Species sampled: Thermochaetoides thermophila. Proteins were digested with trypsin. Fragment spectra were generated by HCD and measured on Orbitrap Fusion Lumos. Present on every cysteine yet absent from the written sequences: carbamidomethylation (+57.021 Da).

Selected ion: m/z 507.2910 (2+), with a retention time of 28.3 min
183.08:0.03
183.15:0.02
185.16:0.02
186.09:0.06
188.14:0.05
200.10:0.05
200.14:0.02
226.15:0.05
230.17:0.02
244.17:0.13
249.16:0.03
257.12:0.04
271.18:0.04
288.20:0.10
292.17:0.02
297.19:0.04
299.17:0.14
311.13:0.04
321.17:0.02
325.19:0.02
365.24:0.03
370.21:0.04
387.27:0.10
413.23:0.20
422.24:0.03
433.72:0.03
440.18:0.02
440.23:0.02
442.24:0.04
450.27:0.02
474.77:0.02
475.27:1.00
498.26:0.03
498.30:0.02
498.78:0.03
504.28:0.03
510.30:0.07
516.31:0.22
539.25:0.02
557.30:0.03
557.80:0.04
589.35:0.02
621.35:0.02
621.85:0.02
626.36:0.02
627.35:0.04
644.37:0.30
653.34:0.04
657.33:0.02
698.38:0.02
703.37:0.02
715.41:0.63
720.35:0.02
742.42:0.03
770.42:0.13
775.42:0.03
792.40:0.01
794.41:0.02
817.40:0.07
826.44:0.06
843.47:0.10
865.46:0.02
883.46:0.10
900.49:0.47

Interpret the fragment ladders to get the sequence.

Neutral precursor mass: 1012.567 Da, from m/z 507.2910 at charge 2+.

y-ion ladder, read starting at the C-terminus, from H2O plus a proton (19.018):
y2 288.20: +269.18 = possibly L/I + R (order not shown)
y3 387.27: +99.07 = V
y4 516.31: +129.04 = E
y5 644.37: +128.06 = Q
y6 715.41: +71.04 = A
y7 843.47: +128.06 = Q
y8 900.49: +57.02 = G
From the last y ion to the whole peptide (MH+): 113.08 = L/I

The b series is read from the N-terminus and starts from a proton (1.007):
b ion 299.17: +298.16 = an unread stretch
b ion 370.21: +71.04 = A

What the steps support is LGQAQEV(269.18 Da); they leave the rest open. Read L as L or I.

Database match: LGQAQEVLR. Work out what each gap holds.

LR weighs 269.185, for the gap of 269.18.
Total: 1012.567 Da calculated, 1012.567 Da from the precursor.

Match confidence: near certain
Fragment annotation: 186.09 -> int GQ | 200.10 -> int QA | 257.12 -> int GQA | 271.18 -> a3 | 288.20 -> y2 | 299.17 -> b3 | 370.21 -> b4 | 387.27 -> y3 | 413.23 -> y7-H2O++ | 422.24 -> y7++ | 442.24 -> y8-NH3++ | 498.30 -> y4-H2O | 498.78 -> p-NH3++ | 516.31 -> y4 | 626.36 -> y5-H2O | 627.35 -> y5-NH3 | 644.37 -> y5 | 698.38 -> y6-NH3 | 715.41 -> y6 | 826.44 -> y7-NH3 | 843.47 -> y7 | 883.46 -> y8-NH3 | 900.49 -> y8